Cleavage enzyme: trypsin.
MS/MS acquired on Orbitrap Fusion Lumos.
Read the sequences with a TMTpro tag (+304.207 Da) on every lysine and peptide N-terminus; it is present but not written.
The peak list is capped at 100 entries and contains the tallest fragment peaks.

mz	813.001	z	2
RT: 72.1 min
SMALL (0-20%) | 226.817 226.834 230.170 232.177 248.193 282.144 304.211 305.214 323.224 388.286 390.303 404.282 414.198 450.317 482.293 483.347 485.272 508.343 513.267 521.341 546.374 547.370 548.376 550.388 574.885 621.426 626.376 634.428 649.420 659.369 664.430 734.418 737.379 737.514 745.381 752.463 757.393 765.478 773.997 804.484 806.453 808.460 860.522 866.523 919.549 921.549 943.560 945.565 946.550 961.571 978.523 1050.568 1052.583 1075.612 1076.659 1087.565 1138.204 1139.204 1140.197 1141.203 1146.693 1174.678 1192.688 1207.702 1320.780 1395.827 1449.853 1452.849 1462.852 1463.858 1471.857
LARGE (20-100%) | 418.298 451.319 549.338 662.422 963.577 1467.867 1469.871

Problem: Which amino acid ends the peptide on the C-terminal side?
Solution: Lysine, K.

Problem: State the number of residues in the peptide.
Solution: Residue count: 9.

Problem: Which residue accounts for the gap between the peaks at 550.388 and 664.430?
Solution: The step is 114.042; asparagine (N) has residue mass 114.043 and matches it.

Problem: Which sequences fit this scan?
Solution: IMIPTTNVK, secure

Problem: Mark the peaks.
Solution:
  451.32 y1
  550.39 y2
  664.43 y3
  765.48 y4
  866.52 y5
  963.58 y6
  482.29 y6++
  1076.66 y7
  1207.70 y8
  418.30 b1
  549.34 b2
  662.42 b3
  860.52 b5
  961.57 b6
  1075.61 b7
  1174.68 b8
  945.57 y6-H2O
  946.55 y6-NH3
  943.56 b6-H2O
  390.30 a1
  521.34 a2
  634.43 a3
  1146.69 a8
  804.48 parent-NH3++
  414.20 int(PTTN)
  513.27 int(PTTNV)
  305.21 whole tag

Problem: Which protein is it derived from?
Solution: Putative CarD-like transcriptional regulator (Bd2320, Q6MKR5), residues 47 to 55.

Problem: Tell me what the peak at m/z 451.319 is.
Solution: Identity of m/z 451.319: y1 - the last residue (K), charge 1+.

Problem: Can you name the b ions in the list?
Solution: b1, b2, b3, b5, b6, b7 and b8.

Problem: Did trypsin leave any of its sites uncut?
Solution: None present.